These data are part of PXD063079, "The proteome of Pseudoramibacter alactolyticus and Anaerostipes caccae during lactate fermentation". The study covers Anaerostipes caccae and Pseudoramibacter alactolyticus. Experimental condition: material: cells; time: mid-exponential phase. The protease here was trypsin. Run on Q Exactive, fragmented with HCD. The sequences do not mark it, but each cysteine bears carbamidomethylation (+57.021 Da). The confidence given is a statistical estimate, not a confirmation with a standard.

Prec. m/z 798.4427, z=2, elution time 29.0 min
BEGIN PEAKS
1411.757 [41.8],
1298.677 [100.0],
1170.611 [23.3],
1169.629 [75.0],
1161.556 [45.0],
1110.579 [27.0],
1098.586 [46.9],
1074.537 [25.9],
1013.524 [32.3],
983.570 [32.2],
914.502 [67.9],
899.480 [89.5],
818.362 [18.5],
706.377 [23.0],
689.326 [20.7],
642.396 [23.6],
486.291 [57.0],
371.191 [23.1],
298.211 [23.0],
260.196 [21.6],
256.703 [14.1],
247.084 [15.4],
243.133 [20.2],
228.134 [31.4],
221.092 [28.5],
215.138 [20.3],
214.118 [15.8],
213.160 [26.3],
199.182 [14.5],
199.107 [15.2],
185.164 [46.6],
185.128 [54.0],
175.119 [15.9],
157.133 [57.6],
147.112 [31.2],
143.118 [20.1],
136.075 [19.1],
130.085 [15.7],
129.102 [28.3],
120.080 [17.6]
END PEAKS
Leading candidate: ALIEADNNLRPELK (99%)
Mods: none
Explained intensity: 55%
Bond coverage: 9 of 13
Organism: Pseudoramibacter alactolyticus
Stretches of unproven order: A1-L2, N7-L9, P11-E12
Matched peaks:
BEGIN PEAKS
1411.757 [41.8] y12+,
1298.677 [100.0] y11+,
1170.611 [23.3] unassigned,
1169.629 [75.0] y10+,
1161.556 [45.0] unassigned,
1110.579 [27.0] b10+,
1098.586 [46.9] y9+,
1074.537 [25.9] unassigned,
1013.524 [32.3] unassigned,
983.570 [32.2] y8+,
914.502 [67.9] unassigned,
899.480 [89.5] unassigned,
818.362 [18.5] unassigned,
706.377 [23.0] y12++,
689.326 [20.7] unassigned,
642.396 [23.6] y5+,
486.291 [57.0] y4+,
371.191 [23.1] unassigned,
298.211 [23.0] b3+,
260.196 [21.6] y2+,
256.703 [14.1] unassigned,
247.084 [15.4] unassigned,
243.133 [20.2] internal-IE,
228.134 [31.4] internal-NL,
221.092 [28.5] unassigned,
215.138 [20.3] internal-IE-CO,
214.118 [15.8] unassigned,
213.160 [26.3] unassigned,
199.182 [14.5] unassigned,
199.107 [15.2] unassigned,
185.164 [46.6] unassigned,
185.128 [54.0] b2+,
175.119 [15.9] unassigned,
157.133 [57.6] a2+,
147.112 [31.2] y1+,
143.118 [20.1] unassigned,
136.075 [19.1] unassigned,
130.085 [15.7] y1-NH3+,
129.102 [28.3] y1-H2O+,
120.080 [17.6] unassigned
END PEAKS